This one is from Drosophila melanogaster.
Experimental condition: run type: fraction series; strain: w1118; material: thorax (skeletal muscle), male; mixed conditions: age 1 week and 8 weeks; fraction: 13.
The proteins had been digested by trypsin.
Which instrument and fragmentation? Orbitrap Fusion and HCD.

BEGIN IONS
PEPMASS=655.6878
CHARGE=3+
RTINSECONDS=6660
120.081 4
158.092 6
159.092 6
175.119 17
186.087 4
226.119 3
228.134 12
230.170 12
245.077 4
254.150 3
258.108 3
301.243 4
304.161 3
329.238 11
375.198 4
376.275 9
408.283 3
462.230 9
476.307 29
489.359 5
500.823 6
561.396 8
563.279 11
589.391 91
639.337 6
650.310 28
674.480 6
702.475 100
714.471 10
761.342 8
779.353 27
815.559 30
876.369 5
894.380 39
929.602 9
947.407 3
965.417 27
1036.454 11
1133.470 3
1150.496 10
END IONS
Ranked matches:
1. [+229.1629]-VFLILNAADESTSAER | 0.99
Modifications: a TMT 6/10/11-plex tag on the N-terminus
Formula: C83[13C]4H142N21[15N]O29
Intensity explained: 91%
Bonds covered: 15 of 15
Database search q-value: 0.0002
Organism: Drosophila melanogaster
Measured neutral mass: 1964.042 Da
Residues the ladder does not order: none
Fragment annotation:
* 702.475 = b4
* 589.391 = b3
* 894.380 = y8
* 815.559 = b5
* 476.307 = b2
* 650.310 = y6
* 965.417 = y9
* 779.353 = y7
* 175.119 = y1
* 228.134 = int LN
* 230.170 = tag ion
* 329.238 = b1
* 1036.454 = y10
* 563.279 = y5
* 1150.496 = y11
* 929.602 = b6
* 462.230 = y4
* 561.396 = a3
* 761.342 = y7-H2O
* 158.092 = y1-NH3
* 674.480 = a4
* 876.369 = y8-H2O
* 186.087 = int NA
* 375.198 = y3
* 245.077 = int DE
* 301.243 = a1
* 120.081 = imm(F)
* 947.407 = y9-H2O
* 1133.470 = y11-NH3
* 304.161 = y2
* 258.108 = int AAD